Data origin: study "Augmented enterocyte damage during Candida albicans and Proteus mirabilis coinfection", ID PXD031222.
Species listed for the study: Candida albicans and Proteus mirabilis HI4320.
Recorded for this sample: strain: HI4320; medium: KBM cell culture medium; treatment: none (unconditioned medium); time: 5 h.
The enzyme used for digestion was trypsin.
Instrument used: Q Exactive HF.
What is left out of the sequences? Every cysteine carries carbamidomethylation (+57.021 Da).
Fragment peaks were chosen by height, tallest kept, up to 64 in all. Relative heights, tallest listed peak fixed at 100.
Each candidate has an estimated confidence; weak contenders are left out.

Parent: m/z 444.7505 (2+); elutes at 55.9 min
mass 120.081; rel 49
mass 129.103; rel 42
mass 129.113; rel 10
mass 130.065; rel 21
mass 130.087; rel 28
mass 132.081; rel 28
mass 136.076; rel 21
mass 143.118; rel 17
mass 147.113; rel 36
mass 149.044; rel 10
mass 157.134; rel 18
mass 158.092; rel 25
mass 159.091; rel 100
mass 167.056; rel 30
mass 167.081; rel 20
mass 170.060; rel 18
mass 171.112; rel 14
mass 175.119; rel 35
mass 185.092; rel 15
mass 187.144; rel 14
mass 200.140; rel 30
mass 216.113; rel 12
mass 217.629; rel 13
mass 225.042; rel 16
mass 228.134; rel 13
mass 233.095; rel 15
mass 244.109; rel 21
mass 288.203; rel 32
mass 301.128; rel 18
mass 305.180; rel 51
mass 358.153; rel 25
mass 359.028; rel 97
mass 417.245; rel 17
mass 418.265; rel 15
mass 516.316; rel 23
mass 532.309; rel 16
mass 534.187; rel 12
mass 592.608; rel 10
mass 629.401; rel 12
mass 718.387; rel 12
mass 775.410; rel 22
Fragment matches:
mz,ion
147.113,y1+
305.180,y3+
418.265,y4+
532.309,y5+
718.387,y6+
775.410,y7+
171.112,b2+
129.103,y1-H2O+
130.087,y1-NH3+
200.140,y2-H2O+
143.118,a2+
358.153,int(GWN)
159.091,imm(W)
Peptide: LGWNISAK
Match probability: 99%
Modified residues: none; Calculated monoisotopic mass: 887.4865 Da; Precursor mass error: -0.1 ppm; Intensity explained: 40%; Backbone bonds with an ion: 6 of 7; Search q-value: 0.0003; Protein: Valine--pyruvate aminotransferase (avtA, B4EZ92); Residues: 92-99; Species: Proteus mirabilis; Precursor neutral mass: 887.486 Da; Order not shown by the fragments: S6-A7